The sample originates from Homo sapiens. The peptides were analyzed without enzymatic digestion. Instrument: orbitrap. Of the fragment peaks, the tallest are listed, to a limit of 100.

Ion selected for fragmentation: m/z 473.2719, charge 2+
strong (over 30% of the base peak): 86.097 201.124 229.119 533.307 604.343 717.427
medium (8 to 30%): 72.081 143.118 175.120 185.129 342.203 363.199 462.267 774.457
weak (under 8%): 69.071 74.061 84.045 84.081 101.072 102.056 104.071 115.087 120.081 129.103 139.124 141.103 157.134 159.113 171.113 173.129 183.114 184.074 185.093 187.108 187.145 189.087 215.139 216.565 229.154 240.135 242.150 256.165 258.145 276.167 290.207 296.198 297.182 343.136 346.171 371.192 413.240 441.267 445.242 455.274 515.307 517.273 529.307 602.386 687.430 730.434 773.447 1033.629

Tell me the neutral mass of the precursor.
Neutral mass = 2 × (m/z − 1.00728) = 944.529 Da.

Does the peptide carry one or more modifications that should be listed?
No, there is none to report.

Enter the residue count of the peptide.
The peptide is 9 residues long.

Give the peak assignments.
ion	m/z
y1 +R	175.120
y2 +T	276.167
y3 +S	363.199
y4 +V	462.267
y5 +A	533.307
y6 +A	604.343
y7 +I	717.427
b2 +DL	229.119
b3 +I	342.203
b4 +A	413.240
y3-NH3	346.171
y4-NH3	445.242
a2	201.124
AV-CO internal	143.118
IA-CO internal	157.134
VS-CO internal	159.113
AV internal	171.113
IA internal	185.129
VS internal	187.108
ST internal	189.087
AVS-H2O internal	240.135
AAV internal	242.150
IAA internal	256.165
AVS internal	258.145
Imm-V	72.081
Imm-T	74.061
Imm-L/I	86.097

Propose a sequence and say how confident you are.
DLIAAVSTR
Reliability: 99%

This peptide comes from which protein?
Ankyrin repeat and KH domain-containing protein 1 (ANKHD1, Q8IWZ3), residues 998 to 1006.

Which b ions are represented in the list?
b2, b3 and b4.

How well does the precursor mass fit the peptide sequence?
Theoretical m/z 473.2718; mass error +0.2 ppm.